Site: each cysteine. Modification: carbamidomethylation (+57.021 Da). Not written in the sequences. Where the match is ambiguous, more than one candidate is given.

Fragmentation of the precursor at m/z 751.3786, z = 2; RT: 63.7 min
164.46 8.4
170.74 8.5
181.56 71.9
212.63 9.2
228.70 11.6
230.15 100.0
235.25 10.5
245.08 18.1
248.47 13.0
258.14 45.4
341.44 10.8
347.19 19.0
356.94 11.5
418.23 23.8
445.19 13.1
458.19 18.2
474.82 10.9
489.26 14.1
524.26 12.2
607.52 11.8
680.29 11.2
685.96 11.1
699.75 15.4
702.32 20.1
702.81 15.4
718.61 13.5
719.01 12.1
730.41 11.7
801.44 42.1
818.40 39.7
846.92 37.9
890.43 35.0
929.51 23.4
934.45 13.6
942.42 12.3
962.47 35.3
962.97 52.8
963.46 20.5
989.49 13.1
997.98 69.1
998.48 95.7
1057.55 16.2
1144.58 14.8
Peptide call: EDLSQQAQLAAAEK (0.99)
Elemental formula: C62H104N18O25
Error: +0.4 ppm
Matched intensity: 22%
Source protein: Nascent polypeptide-associated complex subunit alpha (Naca, Q60817)
Location: 129-142
Species: Mus musculus
Neutral mass: 1500.743 Da
Termini: one end was not made by the enzyme
Order taken from the database: E1-D2, Q8-L9, A12-K14
Annotation: 347.19 is y3 | 418.23 is y4 | 489.26 is y5 | 730.41 is y7 | 801.44 is y8 | 929.51 is y9 | 1057.55 is y10 | 1144.58 is y11 | 245.08 is b2 | 445.19 is b4 | 258.14 is y2-H2O

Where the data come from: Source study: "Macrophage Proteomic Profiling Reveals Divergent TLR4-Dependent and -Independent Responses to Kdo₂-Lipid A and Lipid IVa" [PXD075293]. The sample was prepared from Mus musculus. Conditions of this sample: strain: immortalized bone-marrow-derived macrophages (iBMDM); material: cells; genotype: AOAH knockout; treatment: Pam3CSK4 priming then transfected Kdo2-lipid A (double stimulation); time: 6 h priming then 24 h transfection. Digestion: trypsin. Peptides were fragmented with HCD and the spectra were recorded on LTQ Orbitrap Elite.